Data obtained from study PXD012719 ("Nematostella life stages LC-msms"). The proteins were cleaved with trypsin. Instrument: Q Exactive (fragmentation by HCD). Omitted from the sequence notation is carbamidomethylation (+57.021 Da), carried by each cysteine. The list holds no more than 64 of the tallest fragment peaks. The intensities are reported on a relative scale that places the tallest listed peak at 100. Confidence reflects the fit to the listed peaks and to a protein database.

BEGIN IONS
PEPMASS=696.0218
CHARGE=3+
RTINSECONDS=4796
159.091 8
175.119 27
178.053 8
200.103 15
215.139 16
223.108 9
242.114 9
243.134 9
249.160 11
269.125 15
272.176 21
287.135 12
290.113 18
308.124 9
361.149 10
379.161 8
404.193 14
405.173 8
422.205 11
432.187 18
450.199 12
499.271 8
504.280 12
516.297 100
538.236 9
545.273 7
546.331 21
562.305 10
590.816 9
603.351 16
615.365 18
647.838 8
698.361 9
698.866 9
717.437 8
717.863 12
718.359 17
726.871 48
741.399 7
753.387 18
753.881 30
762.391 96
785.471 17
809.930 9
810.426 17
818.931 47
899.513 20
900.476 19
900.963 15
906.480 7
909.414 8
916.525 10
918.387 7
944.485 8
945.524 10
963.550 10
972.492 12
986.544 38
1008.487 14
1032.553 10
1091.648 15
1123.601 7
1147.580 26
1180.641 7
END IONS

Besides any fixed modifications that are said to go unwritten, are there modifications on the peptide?
Negative.

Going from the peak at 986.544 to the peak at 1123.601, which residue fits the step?
The gap amounts to 137.057; the matching residue is histidine (H) at residue mass 137.059.

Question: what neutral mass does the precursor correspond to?
The calculation (m/z − 1.00728) × 3 returns 2085.044 Da.

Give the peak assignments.
175.12 (y1); 516.30 (y4); 615.37 (y5); 785.47 (y7); 899.51 (y8); 986.54 (y9); 1123.60 (y10); 562.31 (y10++); 590.82 (y11++); 647.84 (y12++); 698.36 (y13++); 726.87 (y14++); 762.39 (y15++); 818.93 (y16++); 972.49 (y19++); 200.10 (b3); 287.14 (b4); 450.20 (b5); 499.27 (y4-NH3); 717.86 (y14-H2O++); 718.36 (y14-NH3++); 753.39 (y15-H2O++); 753.88 (y15-NH3++); 809.93 (y16-H2O++); 810.43 (y16-NH3++); 269.13 (b4-H2O); 432.19 (b5-H2O); 545.27 (b6-H2O); 422.21 (a5); 290.11 (internal GSY-H2O); 308.12 (internal GSY); 379.16 (internal AGSY); 698.87 (y13++ M+1)

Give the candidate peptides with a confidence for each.
1. AAGSYIAGTNGHSNGLVPMLR (confident)

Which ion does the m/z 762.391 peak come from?
The ion at m/z 762.391 is y15++, corresponding to the last 15 residues (AGTNGHSNGLVPMLR), charge 2+.